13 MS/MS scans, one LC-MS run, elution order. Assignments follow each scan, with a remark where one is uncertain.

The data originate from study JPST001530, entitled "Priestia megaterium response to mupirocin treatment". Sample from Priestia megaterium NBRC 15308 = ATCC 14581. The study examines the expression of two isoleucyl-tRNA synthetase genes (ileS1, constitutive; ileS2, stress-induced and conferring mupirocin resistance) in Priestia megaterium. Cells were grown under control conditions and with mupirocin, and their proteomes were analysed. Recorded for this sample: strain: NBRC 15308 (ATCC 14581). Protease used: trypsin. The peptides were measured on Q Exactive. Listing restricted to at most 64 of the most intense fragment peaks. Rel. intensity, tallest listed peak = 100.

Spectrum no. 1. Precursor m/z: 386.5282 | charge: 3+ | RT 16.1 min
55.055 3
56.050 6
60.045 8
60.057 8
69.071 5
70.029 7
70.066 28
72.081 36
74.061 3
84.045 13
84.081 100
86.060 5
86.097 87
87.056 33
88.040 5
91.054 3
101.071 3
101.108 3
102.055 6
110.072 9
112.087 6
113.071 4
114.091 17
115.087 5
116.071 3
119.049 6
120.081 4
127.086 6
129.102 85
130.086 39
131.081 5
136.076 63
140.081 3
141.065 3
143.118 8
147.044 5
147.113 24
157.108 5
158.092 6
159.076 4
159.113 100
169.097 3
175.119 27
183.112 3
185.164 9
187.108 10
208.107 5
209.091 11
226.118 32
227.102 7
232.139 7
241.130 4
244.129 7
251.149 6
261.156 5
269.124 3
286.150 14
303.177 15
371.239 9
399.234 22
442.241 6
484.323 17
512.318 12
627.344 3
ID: no reliable match

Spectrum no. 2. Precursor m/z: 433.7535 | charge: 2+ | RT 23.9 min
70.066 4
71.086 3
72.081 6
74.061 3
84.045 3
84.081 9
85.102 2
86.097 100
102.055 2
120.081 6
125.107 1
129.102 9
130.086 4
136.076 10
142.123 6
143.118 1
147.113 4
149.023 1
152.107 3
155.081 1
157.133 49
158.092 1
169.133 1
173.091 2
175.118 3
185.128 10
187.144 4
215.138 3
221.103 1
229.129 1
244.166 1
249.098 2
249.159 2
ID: no confident match

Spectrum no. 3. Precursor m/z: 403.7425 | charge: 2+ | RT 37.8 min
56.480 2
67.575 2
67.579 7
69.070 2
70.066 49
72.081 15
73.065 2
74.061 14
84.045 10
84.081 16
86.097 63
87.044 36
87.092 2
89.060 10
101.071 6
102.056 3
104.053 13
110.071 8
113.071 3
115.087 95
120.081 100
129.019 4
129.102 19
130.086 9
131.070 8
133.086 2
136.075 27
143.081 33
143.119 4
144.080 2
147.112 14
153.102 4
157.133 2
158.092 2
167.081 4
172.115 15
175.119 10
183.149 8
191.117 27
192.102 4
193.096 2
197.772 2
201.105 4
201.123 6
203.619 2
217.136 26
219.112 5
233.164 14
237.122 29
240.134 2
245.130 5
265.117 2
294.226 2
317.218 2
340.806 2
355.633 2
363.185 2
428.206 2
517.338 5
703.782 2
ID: none found

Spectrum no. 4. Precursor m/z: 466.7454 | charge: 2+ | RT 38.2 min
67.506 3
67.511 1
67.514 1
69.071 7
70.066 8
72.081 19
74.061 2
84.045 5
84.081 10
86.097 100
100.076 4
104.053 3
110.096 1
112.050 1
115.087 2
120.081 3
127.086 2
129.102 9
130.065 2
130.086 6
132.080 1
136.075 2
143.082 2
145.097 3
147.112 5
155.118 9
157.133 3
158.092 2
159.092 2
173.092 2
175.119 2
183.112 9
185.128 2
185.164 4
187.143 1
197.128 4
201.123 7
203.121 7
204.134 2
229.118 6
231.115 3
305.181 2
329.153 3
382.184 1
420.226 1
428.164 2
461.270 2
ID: IDGWGVGTK, outside chance
Peaks accounted for: y1 at 147.112, y3 at 305.181, y5 at 461.270, b2 at 229.118, y1-H2O at 129.102, y1-NH3 at 130.086, a2 at 201.123, Imm-V at 72.081, Imm-T at 74.061, Imm-K-NH3 at 84.081, Imm-L/I at 86.097, Imm-W at 159.092

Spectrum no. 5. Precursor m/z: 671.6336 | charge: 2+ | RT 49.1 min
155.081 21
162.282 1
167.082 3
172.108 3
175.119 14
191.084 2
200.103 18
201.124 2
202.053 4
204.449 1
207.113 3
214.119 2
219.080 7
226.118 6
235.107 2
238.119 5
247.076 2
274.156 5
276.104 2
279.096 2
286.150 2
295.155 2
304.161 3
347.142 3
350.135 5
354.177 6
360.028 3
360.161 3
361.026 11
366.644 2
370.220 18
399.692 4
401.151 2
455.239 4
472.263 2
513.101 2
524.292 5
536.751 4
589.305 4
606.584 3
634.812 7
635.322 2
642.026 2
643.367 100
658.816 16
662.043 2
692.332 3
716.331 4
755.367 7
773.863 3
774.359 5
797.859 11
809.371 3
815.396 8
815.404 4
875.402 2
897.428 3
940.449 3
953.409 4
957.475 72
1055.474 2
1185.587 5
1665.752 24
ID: not identified
Some peaks fit a peptide that may have been co-isolated: GAAMAYDM[Oxidation]IDAAPEERER (3+, m/z 671.30): y1 at 175.119, b3 at 200.103, y2 at 304.161, y4 at 589.305, y6 at 815.404, y8 at 957.475, y10 at 1185.587

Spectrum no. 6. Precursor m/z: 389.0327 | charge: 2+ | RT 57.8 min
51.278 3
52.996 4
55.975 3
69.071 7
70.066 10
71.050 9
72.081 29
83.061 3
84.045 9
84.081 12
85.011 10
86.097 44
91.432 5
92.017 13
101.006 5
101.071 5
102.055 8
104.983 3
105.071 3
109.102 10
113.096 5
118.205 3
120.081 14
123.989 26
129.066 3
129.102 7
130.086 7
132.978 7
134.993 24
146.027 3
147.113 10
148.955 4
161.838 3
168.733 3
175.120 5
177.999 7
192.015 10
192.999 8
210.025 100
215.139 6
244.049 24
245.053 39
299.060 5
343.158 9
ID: unassigned

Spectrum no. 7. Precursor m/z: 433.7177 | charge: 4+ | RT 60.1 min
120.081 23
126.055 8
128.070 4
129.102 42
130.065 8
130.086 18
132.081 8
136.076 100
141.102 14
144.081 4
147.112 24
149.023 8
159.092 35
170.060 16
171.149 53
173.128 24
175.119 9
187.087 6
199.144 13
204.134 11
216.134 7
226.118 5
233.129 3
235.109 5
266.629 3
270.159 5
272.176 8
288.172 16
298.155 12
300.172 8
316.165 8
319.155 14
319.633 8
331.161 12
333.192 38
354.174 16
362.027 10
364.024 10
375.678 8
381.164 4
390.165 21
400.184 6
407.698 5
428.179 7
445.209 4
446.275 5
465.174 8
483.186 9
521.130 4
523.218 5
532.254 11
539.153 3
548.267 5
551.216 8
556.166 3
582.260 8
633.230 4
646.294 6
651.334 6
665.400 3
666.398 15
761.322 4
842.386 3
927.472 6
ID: SKDNPYRDFYIWK, probable
Mass error: +0.0 ppm; Share of listed intensity explained: 42%; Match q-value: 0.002; From protein: Alpha,alpha-phosphotrehalase (treC, A0A0B6ACR6); Protein's organism: Priestia megaterium; Order not shown by the fragments: S1-K2, N4-Y10
Peaks accounted for: y1 at 147.112, y2 at 333.192, y3 at 446.275, b2 at 216.134, b3 at 331.161, y1-H2O at 129.102, y1-NH3 at 130.086, y2-NH3 at 316.165, b4-NH3 at 428.179, PYRD internal at 532.254, PYRDFY internal at 842.386, Imm-F at 120.081, Imm-Y at 136.076, Imm-W at 159.092

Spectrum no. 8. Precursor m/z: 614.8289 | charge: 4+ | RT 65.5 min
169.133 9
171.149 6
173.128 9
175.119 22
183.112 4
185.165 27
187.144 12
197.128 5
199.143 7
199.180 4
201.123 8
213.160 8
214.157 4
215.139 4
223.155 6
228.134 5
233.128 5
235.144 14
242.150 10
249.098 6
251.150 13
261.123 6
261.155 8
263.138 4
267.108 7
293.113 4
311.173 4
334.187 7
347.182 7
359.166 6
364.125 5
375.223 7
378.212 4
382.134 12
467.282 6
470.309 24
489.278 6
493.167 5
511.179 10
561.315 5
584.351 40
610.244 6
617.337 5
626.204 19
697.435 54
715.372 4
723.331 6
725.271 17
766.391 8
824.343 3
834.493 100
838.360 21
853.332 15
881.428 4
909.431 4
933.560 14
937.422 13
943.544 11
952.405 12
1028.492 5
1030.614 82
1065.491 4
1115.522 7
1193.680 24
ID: IVDEHEDVQVVYPVHLNPVVR, uncertain; alternatively IVEEHDDVQVVYPVHLNPVVR, uncertain
More than one sequence is compatible with the scan.
Peaks accounted for for the first candidate: y1 at 175.119, y4 at 470.309, y5 at 584.351, y6 at 697.435, y7 at 834.493, y8 at 933.560, y8²⁺ at 467.282, y9 at 1030.614, y10 at 1193.680, b2 at 213.160, b6 at 723.331, b7 at 838.360, b8 at 937.422, b9 at 1065.491, a2 at 185.165, a8 at 909.431, PV-CO internal at 169.133, VV-CO internal at 171.149, PV internal at 197.128, VV internal at 199.143, HL-CO internal at 223.155, VQ internal at 228.134, YP-CO internal at 233.128, VY-CO internal at 235.144, EH-H2O internal at 249.098, HL internal at 251.150, YP internal at 261.123, VY internal at 263.138, EH internal at 267.108, NPV internal at 311.173, PVH internal at 334.187, DEH-H2O internal at 364.125, DEH internal at 382.134, DEHE internal at 511.179, PVHLN internal at 561.315
Probably mixed in: ISFDYEVVEK (2+, m/z 614.81): b2 at 201.123, y3 at 375.223, y7 at 881.428, y8 at 1028.492, y9 at 1115.522

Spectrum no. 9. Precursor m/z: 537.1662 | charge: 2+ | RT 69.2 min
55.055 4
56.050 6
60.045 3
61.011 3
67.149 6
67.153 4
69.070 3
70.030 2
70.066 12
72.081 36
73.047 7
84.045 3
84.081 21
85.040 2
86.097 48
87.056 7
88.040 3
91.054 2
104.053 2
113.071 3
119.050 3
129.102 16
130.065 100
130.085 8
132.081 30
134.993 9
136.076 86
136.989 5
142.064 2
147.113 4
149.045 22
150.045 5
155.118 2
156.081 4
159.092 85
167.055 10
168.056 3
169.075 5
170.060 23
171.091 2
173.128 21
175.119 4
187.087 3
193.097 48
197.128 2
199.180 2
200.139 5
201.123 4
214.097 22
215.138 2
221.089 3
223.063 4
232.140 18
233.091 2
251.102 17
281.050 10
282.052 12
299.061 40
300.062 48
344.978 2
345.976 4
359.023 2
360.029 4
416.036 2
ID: none found

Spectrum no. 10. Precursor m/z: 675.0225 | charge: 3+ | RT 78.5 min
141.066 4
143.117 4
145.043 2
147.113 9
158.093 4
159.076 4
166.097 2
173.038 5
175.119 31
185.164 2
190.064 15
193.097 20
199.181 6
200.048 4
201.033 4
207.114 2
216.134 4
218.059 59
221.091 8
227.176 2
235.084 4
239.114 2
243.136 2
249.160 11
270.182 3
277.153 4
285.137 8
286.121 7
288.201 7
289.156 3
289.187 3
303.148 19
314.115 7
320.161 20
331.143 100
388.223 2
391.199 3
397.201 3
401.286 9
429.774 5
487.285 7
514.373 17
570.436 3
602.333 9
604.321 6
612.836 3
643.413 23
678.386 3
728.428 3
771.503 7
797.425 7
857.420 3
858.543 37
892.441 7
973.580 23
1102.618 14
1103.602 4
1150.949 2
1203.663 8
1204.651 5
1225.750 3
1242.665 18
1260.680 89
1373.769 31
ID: no confident match

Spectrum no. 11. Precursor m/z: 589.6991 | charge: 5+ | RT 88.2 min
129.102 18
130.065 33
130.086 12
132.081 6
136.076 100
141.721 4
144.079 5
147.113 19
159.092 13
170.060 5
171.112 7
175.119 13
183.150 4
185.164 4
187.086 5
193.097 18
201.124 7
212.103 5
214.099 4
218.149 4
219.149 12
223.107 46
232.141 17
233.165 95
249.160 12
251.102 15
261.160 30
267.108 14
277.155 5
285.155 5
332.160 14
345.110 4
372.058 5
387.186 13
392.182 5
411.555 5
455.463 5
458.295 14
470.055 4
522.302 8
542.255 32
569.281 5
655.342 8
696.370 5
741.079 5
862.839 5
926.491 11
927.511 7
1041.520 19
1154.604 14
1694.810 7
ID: unidentified

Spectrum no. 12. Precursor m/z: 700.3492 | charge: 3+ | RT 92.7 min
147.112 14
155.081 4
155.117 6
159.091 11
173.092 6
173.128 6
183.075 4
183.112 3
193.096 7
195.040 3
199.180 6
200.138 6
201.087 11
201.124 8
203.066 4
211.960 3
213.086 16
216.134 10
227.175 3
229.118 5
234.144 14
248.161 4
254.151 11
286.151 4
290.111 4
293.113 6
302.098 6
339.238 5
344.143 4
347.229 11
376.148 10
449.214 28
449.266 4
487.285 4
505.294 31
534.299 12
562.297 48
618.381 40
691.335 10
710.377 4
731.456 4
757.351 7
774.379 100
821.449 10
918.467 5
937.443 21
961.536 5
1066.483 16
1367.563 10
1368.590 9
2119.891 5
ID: unassigned
Some peaks fit a peptide that may have been co-isolated: RYELPDYEADDIIGTLSK (3+, m/z 700.02): y1 at 147.112, y2 at 234.144, y3 at 347.229, b3 at 449.214, y5 at 505.294, b4 at 562.297, y6 at 618.381, b6 at 774.379, b7 at 937.443, b8 at 1066.483

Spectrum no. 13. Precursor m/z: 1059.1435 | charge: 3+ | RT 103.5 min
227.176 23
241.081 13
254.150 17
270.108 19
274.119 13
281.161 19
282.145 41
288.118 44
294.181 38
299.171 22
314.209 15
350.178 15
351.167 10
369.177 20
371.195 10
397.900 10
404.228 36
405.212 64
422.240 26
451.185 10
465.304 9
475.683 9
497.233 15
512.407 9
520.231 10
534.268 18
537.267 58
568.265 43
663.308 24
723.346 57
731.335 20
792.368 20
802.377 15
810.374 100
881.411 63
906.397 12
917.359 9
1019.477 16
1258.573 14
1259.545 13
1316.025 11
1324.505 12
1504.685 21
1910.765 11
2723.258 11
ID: QAVSEAYACSDEEDVILLSPACASWDQFK, probable
Mass error: -2.4 ppm; Share of listed intensity explained: 69%; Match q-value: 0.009; From protein: UDP-N-acetylmuramoylalanine--D-glutamate ligase (murD, A0A0B6AVF9); Protein's organism: Priestia megaterium; Order not shown by the fragments: Q1-V3, S4-C22, F28-K29
Peaks accounted for: y2 at 294.181, y3 at 422.240, y4 at 537.267, y5 at 723.346, y6 at 810.374, y7 at 881.411, b3 at 299.171, y3-H2O at 404.228, y3-NH3 at 405.212, y6-H2O at 792.368, b3-H2O at 281.161, b3-NH3 at 282.145, b4-NH3 at 369.177, b5-H2O at 497.233, b7-H2O at 731.335, b8-H2O at 802.377, IL internal at 227.176, SEA-H2O internal at 270.108, SW internal at 274.119, SEA internal at 288.118, LLS internal at 314.209, SEAY internal at 451.185